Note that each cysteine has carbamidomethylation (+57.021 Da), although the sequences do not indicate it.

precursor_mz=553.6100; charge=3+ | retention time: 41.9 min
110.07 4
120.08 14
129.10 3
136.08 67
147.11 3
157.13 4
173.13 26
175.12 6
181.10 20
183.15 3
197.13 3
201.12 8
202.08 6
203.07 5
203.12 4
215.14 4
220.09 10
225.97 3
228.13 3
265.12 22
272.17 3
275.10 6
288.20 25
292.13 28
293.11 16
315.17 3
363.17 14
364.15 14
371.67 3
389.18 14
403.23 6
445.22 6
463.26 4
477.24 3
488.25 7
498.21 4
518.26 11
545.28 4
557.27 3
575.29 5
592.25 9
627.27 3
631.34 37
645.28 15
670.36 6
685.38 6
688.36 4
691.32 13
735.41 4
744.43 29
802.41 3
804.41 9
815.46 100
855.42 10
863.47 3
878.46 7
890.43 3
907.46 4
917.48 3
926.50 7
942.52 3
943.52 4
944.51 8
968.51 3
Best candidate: HLCSFPLLVNNCGK (prob. 90%)
Formula: C72H115N21O20S2
Monoisotopic mass: 1657.8069 Da
Mass error: +0.8 ppm
Intensity explained: 14%
Backbone bonds with an ion: 7 of 13
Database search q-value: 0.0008
Specificity: one end was not made by the enzyme
Residues whose order the peaks leave open: H1-S4, N10-G13
Peaks accounted for: 147.11 (y_1); 592.25 (y_5); 691.32 (y_6); 804.41 (y_7); 917.48 (y_8); 498.21 (b_4); 645.28 (b_5); 371.67 (b_6 2+); 855.42 (b_7); 968.51 (b_8); 129.10 (y_1-H2O); 627.27 (b_5-H2O); 110.07 (Imm-H); 120.08 (Imm-F)

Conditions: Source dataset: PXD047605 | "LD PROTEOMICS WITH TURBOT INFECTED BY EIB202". This sample is of Scophthalmus maximus origin. Sample conditions: material: liver lipid droplets; time: 48 hours post-injection; treatment: PBS injection (control). Proteins were cut into peptides with trypsin. The measurements used Q Exactive HF as the mass spectrometer and HCD for fragmentation.